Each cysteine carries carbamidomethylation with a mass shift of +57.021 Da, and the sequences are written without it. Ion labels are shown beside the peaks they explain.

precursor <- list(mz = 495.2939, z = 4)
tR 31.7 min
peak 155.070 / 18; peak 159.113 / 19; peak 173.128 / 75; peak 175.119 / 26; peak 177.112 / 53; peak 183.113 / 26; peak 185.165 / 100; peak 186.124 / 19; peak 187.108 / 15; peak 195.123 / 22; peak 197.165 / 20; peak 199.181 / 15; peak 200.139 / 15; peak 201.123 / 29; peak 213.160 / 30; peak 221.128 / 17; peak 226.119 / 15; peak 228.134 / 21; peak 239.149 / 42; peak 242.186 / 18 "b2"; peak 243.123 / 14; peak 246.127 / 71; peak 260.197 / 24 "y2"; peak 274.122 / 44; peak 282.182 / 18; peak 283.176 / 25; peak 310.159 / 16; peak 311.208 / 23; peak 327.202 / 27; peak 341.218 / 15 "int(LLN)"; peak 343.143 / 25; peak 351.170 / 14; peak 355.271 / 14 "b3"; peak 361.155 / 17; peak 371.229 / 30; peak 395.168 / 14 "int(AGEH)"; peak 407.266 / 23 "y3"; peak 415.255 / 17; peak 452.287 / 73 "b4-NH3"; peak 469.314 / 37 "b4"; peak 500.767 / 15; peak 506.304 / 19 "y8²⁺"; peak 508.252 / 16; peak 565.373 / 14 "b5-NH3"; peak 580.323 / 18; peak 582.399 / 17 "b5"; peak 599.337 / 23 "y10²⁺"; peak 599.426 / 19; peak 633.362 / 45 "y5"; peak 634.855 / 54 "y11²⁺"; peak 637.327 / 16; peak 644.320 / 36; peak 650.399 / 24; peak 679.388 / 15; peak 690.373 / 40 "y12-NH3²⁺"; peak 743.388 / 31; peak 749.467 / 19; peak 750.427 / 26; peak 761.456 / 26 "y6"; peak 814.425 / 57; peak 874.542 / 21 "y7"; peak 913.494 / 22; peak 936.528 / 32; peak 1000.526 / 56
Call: KLLNLQAGEHLKPEFLK
Probability: 99%
Modified residues: none; Molecular formula: C92H152N24O24; Precursor mass error: +2.7 ppm; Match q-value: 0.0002; Protein: Glutathione S-transferase D1 (GstD1, P20432); Residues: 30-46; Organism: Drosophila melanogaster; Neutral mass: 1977.146 Da
Further peaks fit a co-eluting peptide: VLCLSVAVGHVGM(ox)K, 3+, precursor 495.94. Ions: b2 213.160, y3 351.170, y6 644.320, y7 743.388, y8 814.425, y9 913.494, y10 1000.526

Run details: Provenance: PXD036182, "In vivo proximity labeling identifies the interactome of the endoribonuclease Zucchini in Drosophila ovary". Species of origin: Drosophila melanogaster. The sample: material: ovary; genotype: transgenic Zucchini-TurboID; treatment: bait: Zucchini-TurboID; extract: streptavidin-enriched biotinylated peptides. The proteins underwent trypsin digestion. The instrument was Orbitrap Eclipse, and the fragmentation method was HCD.